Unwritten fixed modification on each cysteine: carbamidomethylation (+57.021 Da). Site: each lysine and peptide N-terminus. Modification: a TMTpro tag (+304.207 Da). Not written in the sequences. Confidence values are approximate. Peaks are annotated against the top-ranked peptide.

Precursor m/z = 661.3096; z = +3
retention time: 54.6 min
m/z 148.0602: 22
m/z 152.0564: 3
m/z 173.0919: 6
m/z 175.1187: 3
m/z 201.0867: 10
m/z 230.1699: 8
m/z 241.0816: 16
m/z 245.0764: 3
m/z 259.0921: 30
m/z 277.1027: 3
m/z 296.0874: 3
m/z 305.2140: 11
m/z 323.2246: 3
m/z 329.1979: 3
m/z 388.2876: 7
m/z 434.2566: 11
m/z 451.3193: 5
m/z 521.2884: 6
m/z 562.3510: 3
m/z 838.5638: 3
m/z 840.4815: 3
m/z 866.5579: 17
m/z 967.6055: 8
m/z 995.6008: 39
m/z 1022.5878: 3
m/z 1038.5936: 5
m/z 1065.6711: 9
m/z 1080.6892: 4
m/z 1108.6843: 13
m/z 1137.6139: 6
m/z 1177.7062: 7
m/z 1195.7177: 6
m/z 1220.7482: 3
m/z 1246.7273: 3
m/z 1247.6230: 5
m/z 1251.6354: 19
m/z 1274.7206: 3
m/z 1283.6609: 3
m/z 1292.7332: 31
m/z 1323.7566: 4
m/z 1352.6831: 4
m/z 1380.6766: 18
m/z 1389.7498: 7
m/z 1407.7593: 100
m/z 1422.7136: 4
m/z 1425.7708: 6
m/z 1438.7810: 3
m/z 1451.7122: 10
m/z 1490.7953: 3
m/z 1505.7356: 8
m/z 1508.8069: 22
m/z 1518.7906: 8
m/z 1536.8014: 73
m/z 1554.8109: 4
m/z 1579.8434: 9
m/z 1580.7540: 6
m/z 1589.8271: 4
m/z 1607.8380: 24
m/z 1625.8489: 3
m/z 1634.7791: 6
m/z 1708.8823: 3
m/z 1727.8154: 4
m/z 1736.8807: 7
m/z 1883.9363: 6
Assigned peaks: 148.0602 is y1, 277.1027 is y2, 434.2566 is b1, 866.5579 is b2, 995.6008 is b3, 1108.6843 is b4, 1505.7356 is b7, 1634.7791 is b8, 259.0921 is y2-18, 1177.7062 is b5-98, 1292.7332 is b6-98, 1407.7593 is b7-98, 1536.8014 is b8-98, 1607.8380 is b9-98, 1736.8807 is b10-98, 838.5638 is a2, 967.6055 is a3, 1080.6892 is a4, 173.0919 is int(EA-28), 201.0867 is int(EA), 245.0764 is int(DE), 562.3510 is int(KE), 305.2140 is cleaved tag
Peptide call: EKEIS[Phospho]DDEAEE
Assignment confidence: 99%
Formula: C67[13C]14H131N14[15N]4O36P | Cleavages seen: 8 of 10 | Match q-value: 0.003 | Protein match: Heat shock protein HSP 90-beta (Hsp90ab1, P11499) | Position in protein: 222-232 | Species: Mus musculus | Measured neutral mass: 1980.907 Da | Cleavage: one end was not made by the enzyme | Residues the ladder does not order: S5-D7

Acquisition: Sample from Mus musculus. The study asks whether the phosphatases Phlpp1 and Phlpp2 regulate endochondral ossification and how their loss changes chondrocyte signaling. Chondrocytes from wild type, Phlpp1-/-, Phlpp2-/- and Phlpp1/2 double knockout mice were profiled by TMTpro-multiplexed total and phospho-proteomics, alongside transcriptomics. Sample details: material: chondrocytes; extract: phosphopeptide enriched (Fe-NTA); fraction: 08. Digested with trypsin. The experiment used Orbitrap Fusion Lumos as its mass spectrometer.